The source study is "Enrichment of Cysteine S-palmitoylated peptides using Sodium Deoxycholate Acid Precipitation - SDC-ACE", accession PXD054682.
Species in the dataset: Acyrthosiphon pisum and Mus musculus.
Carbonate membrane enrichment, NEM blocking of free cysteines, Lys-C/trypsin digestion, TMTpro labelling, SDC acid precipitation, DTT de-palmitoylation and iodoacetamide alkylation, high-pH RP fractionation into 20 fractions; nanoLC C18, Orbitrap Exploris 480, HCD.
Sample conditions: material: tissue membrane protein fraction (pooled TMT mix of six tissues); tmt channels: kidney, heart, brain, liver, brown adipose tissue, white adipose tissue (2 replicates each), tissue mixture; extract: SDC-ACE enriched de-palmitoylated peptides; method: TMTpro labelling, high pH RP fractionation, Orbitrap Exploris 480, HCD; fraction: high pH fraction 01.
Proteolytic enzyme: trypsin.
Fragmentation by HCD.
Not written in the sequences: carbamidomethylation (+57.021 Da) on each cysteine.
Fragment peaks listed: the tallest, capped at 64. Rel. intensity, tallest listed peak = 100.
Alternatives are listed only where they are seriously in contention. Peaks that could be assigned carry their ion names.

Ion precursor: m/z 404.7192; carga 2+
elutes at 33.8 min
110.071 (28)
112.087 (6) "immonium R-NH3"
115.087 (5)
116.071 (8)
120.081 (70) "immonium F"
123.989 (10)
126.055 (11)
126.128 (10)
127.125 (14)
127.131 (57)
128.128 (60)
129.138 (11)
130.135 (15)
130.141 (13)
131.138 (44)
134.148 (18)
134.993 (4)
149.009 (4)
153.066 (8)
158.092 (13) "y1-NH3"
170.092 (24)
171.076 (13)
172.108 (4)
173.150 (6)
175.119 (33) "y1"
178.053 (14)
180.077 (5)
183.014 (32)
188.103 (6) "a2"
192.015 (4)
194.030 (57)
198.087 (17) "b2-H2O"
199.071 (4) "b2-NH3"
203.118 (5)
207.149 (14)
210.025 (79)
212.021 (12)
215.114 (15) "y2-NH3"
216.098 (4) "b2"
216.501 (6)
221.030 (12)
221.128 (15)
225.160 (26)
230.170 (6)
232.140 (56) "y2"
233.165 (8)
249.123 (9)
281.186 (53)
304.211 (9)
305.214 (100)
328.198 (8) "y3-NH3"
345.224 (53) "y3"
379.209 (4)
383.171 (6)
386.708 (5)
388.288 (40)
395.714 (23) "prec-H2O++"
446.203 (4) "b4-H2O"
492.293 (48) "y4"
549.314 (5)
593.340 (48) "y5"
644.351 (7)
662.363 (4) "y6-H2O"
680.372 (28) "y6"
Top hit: QSTFIGR [50%]; QSTFLGR [50%]
The I/L forms fit the peaks equally well.
Observed mass: 807.424 Da